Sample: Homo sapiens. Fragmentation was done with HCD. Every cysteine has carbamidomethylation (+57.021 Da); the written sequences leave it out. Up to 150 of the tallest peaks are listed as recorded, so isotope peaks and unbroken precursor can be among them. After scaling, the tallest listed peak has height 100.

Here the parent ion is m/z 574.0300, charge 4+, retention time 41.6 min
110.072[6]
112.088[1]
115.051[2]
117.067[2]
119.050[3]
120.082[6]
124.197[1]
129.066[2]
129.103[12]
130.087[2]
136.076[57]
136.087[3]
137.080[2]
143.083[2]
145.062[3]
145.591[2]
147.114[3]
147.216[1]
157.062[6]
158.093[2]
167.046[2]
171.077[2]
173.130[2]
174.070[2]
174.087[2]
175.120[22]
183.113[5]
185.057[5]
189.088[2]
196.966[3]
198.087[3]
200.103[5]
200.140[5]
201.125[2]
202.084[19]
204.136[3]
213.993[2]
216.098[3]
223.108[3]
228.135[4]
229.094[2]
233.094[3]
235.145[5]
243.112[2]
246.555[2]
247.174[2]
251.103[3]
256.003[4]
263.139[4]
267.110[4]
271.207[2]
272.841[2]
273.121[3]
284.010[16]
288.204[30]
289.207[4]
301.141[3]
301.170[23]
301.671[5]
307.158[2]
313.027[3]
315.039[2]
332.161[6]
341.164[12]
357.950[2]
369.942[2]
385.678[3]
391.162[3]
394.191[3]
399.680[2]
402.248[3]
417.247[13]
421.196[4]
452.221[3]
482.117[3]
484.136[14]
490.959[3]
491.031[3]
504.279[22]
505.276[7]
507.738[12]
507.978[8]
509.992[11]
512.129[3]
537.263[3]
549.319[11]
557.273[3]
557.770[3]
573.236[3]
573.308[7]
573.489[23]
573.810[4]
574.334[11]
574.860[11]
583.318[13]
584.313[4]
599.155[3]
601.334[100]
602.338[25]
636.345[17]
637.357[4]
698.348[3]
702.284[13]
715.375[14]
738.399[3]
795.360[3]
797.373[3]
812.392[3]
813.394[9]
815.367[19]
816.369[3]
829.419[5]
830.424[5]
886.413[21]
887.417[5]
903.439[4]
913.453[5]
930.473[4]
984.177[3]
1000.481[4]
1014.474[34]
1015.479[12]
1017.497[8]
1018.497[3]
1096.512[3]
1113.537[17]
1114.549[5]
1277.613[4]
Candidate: SNAYHELAQVYSTNNPSELR
Posterior probability: 99%
Modifications: none
Chemical formula: C98H149N29O35
Theoretical neutral mass: 2292.0771 Da
Mass error: +6.0 ppm
Cleavages seen: 16 of 19
Protein match: COP9 signalosome complex subunit 3 (COPS3, Q9UNS2)
Protein positions: 257-276
Protein's organism: Homo sapiens
Order taken from the database: S1-N2, Y4-E6
Peak annotations:
y5 601.334
immonium Y 136.076
b9 1014.474
y2 288.204
y5+i 602.338
y5^2 301.170
y1 175.120
y4 504.279
b8 886.413
b7 815.367
b2 202.084
b10 1113.537
y6 715.375
y5-18 583.318
b6 702.284
y3 417.247
b9+i 1015.479
b9^2 507.738
y9 1017.497
immonium H 110.072
int(QV-28) 200.140
y5^2+i 301.671
b8+i 887.417
y7 829.419
y7+i 830.424
int(VY-28) 235.145
b2-17 185.057
b10+i 1114.549
int(AQ) 200.103
y8 930.473
int(HE) 267.110
int(QV) 228.135
y5-17 584.313
y9-17 1000.481
int(VY) 263.139
y2+i 289.207
b7+i 816.369
int(YS-28) 223.108
y6-17 698.348
int(YS-18) 233.094
y9+i 1018.497
b10-17 1096.512
int(TN-18) 198.087
b3 273.121
b10^2 557.273
b10^2+i 557.770
y7-17 812.392
int(TN) 216.098
int(YS) 251.103
a2 174.087
immonium Y+i 137.080
b7-17^2 399.680
int(ST-18) 171.077
int(ST) 189.088
y1-17 158.093
int(NN) 229.094
immonium R-17 112.088